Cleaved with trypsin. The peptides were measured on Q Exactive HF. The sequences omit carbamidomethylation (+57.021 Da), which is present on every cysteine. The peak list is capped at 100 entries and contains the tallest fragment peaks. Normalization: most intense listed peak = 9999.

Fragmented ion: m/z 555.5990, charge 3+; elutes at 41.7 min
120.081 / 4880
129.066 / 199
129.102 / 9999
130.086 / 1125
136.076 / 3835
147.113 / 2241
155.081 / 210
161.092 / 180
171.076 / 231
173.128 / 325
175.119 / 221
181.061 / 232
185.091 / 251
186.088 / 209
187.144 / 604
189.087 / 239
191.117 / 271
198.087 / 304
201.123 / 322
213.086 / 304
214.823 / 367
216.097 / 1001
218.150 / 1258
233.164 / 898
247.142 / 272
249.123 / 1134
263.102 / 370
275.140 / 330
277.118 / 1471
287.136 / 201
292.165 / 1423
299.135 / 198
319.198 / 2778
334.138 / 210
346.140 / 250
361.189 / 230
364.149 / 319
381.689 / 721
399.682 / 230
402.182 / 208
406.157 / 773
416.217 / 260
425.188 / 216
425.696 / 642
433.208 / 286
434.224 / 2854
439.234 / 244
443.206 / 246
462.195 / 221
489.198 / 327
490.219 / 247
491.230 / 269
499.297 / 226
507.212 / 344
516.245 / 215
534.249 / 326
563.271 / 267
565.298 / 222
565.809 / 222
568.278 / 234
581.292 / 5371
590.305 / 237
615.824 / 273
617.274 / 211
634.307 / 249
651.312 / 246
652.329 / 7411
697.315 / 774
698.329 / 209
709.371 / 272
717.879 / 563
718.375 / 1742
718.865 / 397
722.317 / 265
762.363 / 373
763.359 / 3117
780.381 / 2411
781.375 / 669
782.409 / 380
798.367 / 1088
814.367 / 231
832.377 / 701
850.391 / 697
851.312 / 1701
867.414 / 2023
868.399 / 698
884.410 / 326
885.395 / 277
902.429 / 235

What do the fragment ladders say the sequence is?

Since the precursor at m/z 555.5990 has charge 3+, its neutral mass is 1663.775 Da.

Start at 19.018 (water plus a proton) and follow the y series from the C-terminus:
y1 147.113: +128.095 = K
y2 218.150: +71.037 = A
y3 319.198: +101.048 = T
y4 434.224: +115.026 = D
y5 581.292: +147.068 = F
y6 652.329: +71.037 = A
y7 780.381: +128.052 = Q
y8 867.414: +87.033 = S
Step from the last y ion to MH+: 797.37 = residues not identified by this step

b fragments, read from the N-terminus, starting with one proton (1.007):
b2 292.165: +291.158 = tentatively K + Y, order unknown
b3 439.234: +147.069 = F
b4 568.278: +129.044 = E
b5 697.315: +129.037 = E
b6 798.367: +101.052 = T
b7 885.395: +87.028 = S

Sequence with mass gaps: <291.158>FEETSQAFDTAK.

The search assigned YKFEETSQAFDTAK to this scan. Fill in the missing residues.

The gap of 291.158 is YK, calculated 291.158.
Whole peptide: calculated 1663.773 Da, measured 1663.775.

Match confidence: 0.99
Identified fragments:
120.081: F immonium
129.102: y1-H2O
130.086: y1-NH3
136.076: Y immonium
147.113: y1
161.092: TS-CO internal
171.076: TS-H2O internal
189.087: TS internal
198.087: SQ-H2O internal
201.123: y2-NH3
216.097: SQ internal
218.150: y2
249.123: FE-CO internal
263.102: FD internal
275.140: b2-NH3
277.118: FE internal
287.136: SQA internal
292.165: b2
319.198: y3
334.138: AFD internal
346.140: FDT-H2O internal
364.149: FDT internal
381.689: y7-H2O(2+)
406.157: FEE internal
416.217: y4-H2O
425.696: y8-NH3(2+)
434.224: y4
439.234: b3
443.206: b7(2+)
462.195: QAFD internal
568.278: b4
581.292: y5
652.329: y6
697.315: b5
763.359: y7-NH3
780.381: y7
798.367: b6
850.391: y8-NH3
867.414: y8
885.395: b7